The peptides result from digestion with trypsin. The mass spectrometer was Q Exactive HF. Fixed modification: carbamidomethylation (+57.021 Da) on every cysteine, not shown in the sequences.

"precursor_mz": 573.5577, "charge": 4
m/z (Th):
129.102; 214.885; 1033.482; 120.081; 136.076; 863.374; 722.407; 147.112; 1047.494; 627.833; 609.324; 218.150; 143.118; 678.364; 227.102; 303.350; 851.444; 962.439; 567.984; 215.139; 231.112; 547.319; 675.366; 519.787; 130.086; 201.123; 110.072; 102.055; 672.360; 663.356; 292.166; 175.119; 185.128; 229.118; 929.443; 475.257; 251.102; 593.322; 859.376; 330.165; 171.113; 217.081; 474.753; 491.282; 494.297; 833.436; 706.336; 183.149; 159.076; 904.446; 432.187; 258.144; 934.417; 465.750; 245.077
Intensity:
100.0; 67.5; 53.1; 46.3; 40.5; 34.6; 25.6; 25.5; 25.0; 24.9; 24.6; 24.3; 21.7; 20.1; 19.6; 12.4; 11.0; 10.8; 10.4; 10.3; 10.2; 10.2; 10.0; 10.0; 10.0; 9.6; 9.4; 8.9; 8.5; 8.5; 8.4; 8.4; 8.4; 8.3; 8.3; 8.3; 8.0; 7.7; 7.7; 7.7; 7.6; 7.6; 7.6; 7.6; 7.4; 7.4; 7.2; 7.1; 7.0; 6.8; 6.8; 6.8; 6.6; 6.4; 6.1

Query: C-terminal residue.
K, that is, lysine.

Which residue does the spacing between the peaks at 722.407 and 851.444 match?
The step is 129.037; glutamate (E) has residue mass 129.043 and matches it.

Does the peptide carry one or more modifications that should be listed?
No modifications to list.

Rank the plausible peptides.
KYPQITIHGFSAPEIDYIAK, very high, 99%

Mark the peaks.
- imm. E, 102.055
- imm. H, 110.072
- imm. F, 120.081
- y1-H2O, 129.102
- y1-NH3, 130.086
- imm. Y, 136.076
- y1, 147.112
- y2-NH3, 201.123
- y2, 218.150
- b2, 292.166
- y8-H2O^2, 465.750
- y8^2, 474.753
- y8^2 M+1, 475.257
- b8^2, 491.282
- y4, 494.297
- b9^2, 519.787
- b10^2, 593.322
- y5, 609.324
- b11-H2O^2, 627.833
- b12-H2O^2, 663.356
- b12^2, 672.360
- y6, 722.407
- y7-H2O, 833.436
- y7, 851.444

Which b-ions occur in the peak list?
b2, b8, b9, b10 and b12.

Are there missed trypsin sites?
Cleavage did not occur after K1; the total is 1.

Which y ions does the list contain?
y1, y2, y4, y5, y6, y7 and y8.